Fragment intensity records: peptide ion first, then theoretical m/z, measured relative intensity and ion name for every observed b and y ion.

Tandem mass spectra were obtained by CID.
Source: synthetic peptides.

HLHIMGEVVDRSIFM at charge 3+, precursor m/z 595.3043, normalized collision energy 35
251.15	7	b2+
297.13	23	y2+
316.67	1	b5++
327.18	1	y5++
345.18	1	b6++
388.21	1	b3+
409.70	11	b7++
410.21	11	y3+
434.22	4	y7++
459.24	34	b8++
483.76	2	y8++
497.24	5	y4+
501.29	3	b4+
508.77	11	b9++
548.28	1	y9++
566.28	3	b10++
632.33	2	b5+
642.31	1	y11++
644.33	8	b11++
653.34	2	y5+
687.85	8	b12++
689.36	3	b6+
744.39	100	b13++
767.38	1	y13++
768.37	12	y6+
817.93	96	b14++
818.40	96	b7+
867.44	14	y7+
917.47	3	b8+
966.51	2	y8+
1016.53	1	b9+
1095.55	1	y9+
1131.56	1	b10+
1152.57	1	y10+
1374.69	1	b12+

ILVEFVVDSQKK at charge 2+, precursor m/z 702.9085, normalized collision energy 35
227.18	14	b2+
275.21	4	y2+
326.24	7	b3+
402.23	1	y7++
403.27	2	y3+
455.29	8	b4+
475.77	11	y8++
490.30	53	y4+
540.29	16	y9++
589.82	100	y10++
602.35	16	b5+
605.33	35	y5+
646.37	30	y11++
701.42	1	b6+
704.39	1	y6+
800.49	8	b7+
803.46	51	y7+
915.52	13	b8+
950.53	61	y8+
1002.55	2	b9+
1079.57	46	y9+
1130.61	3	b10+
1178.64	34	y10+
1258.70	2	b11+
1291.73	1	y11+

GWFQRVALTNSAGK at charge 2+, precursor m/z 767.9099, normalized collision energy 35
244.11	7	b2+
275.17	10	y3+
362.20	17	y4+
381.21	1	y8++
391.18	4	b3+
423.22	2	b7++
476.25	19	y5+
479.77	2	b8++
519.24	3	b4+
530.29	4	b9++
572.83	12	y11++
577.29	57	y6+
587.31	4	b10++
630.83	9	b11++
646.36	30	y12++
666.35	5	b12++
675.34	43	b5+
690.38	41	y7+
694.86	8	b13++
739.40	52	y13++
761.42	13	y8+
774.40	11	b6+
845.44	71	b7+
860.48	20	y9+
958.53	100	b8+
1016.58	15	y10+
1059.57	37	b9+
1144.64	9	y11+
1173.62	36	b10+
1260.65	22	b11+
1291.71	9	y12+
1331.69	55	b12+
1388.71	35	b13+